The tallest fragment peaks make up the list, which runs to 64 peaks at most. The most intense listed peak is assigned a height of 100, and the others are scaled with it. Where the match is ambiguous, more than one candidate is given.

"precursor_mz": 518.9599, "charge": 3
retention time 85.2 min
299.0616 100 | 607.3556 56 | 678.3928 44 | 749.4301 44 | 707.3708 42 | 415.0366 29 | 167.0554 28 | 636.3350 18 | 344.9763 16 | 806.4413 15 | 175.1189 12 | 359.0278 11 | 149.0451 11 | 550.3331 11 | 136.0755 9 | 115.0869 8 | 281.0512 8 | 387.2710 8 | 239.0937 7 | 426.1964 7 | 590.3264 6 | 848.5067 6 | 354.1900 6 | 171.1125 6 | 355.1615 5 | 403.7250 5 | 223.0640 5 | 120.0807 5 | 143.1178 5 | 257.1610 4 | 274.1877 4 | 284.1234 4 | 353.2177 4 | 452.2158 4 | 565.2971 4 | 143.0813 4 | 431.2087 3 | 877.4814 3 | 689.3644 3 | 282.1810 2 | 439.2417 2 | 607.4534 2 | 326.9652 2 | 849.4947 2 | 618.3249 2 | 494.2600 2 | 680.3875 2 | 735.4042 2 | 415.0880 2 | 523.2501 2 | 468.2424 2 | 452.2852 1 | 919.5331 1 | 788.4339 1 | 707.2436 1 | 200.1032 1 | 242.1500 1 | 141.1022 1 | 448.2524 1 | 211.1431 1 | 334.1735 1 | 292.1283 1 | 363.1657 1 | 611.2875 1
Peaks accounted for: 175.12 y1 +R, 274.19 y2 +V, 387.27 y3 +I, 550.33 y4 +Y, 607.36 y5 +G, 678.39 y6 +A, 749.43 y7 +A, 848.51 y8 +V, 919.53 y9 +A, 355.16 b4, 426.20 b5 +A, 523.25 b6 +P, 636.34 b7 +L, 707.37 b8 +A, 806.44 b9 +V, 877.48 b10 +A, 257.16 y2-NH3, 590.33 y5-NH3, 618.32 b7-H2O, 689.36 b8-H2O, 788.43 b9-H2O, 141.10 a2, 115.09 int(AA-CO), 143.08 int(AA), 143.12 int(AV-CO), 171.11 int(AV), 200.10 int(AAG), 211.14 int(PL), 242.15 int(AVA), 282.18 int(APL), 284.12 int(PAD), 292.13 int(AGY), 334.17 int(GYI), 353.22 int(APLA), 363.17 int(AAGY), 452.22 int(PADAP), 452.29 int(PLAVA), 565.30 int(PADAPL), 136.08 immonium Y
Proposed sequence: APADAPLAVAAGYIVR
Reliability: 98%
Runners-up: none
Modifications: none | Formula: C71H115N19O20 | Error: +0.8 ppm | Intensity explained: 58% | Bonds covered: 12 of 15 | Taxon: Paracoccus denitrificans

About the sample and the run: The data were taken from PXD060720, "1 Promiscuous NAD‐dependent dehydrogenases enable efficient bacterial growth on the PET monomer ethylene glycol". Species of origin: Paracoccus denitrificans SD1. Sample conditions: material: cells. The sample was digested using trypsin. Acquisition: HCD on Orbitrap Exploris 480.